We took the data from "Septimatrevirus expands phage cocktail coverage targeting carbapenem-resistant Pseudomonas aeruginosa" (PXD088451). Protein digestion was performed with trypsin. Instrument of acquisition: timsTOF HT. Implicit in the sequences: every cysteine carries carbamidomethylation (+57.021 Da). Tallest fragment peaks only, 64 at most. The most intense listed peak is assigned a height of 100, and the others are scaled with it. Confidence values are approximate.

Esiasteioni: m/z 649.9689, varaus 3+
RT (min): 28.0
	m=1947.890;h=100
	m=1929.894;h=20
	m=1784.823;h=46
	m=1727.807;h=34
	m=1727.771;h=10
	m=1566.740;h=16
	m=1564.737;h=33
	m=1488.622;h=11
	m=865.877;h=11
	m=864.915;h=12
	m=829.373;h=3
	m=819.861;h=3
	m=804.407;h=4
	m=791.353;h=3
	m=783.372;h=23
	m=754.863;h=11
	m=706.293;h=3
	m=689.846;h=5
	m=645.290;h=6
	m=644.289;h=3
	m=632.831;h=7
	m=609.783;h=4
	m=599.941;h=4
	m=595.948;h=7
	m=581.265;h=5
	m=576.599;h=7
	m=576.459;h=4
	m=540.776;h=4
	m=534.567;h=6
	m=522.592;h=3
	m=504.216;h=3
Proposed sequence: YGYGEDGKHHETNLEAK (99%)
Molecular formula: C84H122N24O30
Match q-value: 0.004
Observed mass: 1946.885 Da
What each peak is: 1947.890 [p] | 1784.823 [y16] | 1727.807 [y15] | 1564.737 [y14] | 1488.622 [b13] | 865.877 [b15^2] | 689.846 [y12^2] | 804.407 [y7] | 644.289 [p-NH3^3] | 504.216 [b9^2]